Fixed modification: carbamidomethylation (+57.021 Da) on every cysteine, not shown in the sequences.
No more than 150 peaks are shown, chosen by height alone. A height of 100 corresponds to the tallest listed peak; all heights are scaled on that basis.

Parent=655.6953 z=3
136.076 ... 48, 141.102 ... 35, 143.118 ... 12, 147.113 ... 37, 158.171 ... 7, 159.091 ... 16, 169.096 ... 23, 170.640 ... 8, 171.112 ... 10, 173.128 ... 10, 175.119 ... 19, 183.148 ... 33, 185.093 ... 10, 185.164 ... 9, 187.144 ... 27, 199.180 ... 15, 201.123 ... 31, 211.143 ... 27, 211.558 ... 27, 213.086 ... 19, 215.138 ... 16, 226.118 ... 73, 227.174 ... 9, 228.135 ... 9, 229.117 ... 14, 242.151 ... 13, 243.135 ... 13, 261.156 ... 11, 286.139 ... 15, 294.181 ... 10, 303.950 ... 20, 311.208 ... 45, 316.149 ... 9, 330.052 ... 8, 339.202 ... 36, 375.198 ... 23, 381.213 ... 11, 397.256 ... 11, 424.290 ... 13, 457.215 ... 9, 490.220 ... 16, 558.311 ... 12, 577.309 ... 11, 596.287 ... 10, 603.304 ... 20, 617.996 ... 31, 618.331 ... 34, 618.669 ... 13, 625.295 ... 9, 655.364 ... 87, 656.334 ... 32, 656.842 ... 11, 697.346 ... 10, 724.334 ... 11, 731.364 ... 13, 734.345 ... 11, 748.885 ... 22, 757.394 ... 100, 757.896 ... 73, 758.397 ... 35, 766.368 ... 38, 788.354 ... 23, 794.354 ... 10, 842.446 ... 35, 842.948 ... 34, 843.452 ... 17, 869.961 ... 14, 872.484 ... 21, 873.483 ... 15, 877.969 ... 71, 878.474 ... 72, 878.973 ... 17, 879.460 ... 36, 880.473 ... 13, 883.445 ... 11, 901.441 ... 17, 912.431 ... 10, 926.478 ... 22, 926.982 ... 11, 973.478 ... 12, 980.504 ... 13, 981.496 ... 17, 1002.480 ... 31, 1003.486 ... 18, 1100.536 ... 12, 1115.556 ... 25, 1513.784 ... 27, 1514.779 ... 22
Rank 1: LPAGLPTSLLTLYLDNNK and a sodium ion in place of a proton (+21.982 Da), position not fixed by the fragments
Estimated confidence: high
Source protein: Lumican (Lum, P51885)
Observed mass: 1964.064 Da
Labelled peaks: 757.39 y13++, 757.90 y13++ M+1, 226.12 int PAG, 878.47 y16++ M+1, 877.97 y16++, 136.08 Imm-Y, 311.21 a4, 147.11 y1, 339.20 b4, 141.10 int PA-CO, 842.45 y15++, 758.40 y13++ M+2, 618.33 y17+++ M+1, 842.95 y15++ M+1, 183.15 a2, 201.12 int SL, 618.00 y17+++, 1002.48 y8, 187.14 int LT-CO, 1513.78 y13, 211.14 b2, 1115.56 y9, 375.20 y3, 169.10 int PA, 788.35 y6, 748.89 y13-NH3++, 1514.78 y13 M+1, 1003.49 y8 M+1, 843.45 y15++ M+2, 878.97 y16++ M+2, 901.44 y7, 215.14 int LT, 286.14 int PTS, 199.18 int LL-CO, 618.67 y17+++ M+2, 242.15 int AGL, 143.12 int GL-CO, 261.16 y2, 171.11 int GL, 173.13 int SL-CO, 625.30 y5, 227.17 int LL

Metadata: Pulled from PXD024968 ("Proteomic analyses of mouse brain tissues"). The sample comes from Mus musculus. Digested with trypsin. The mass spectrometer used was Q Exactive HF, with HCD as the fragmentation method.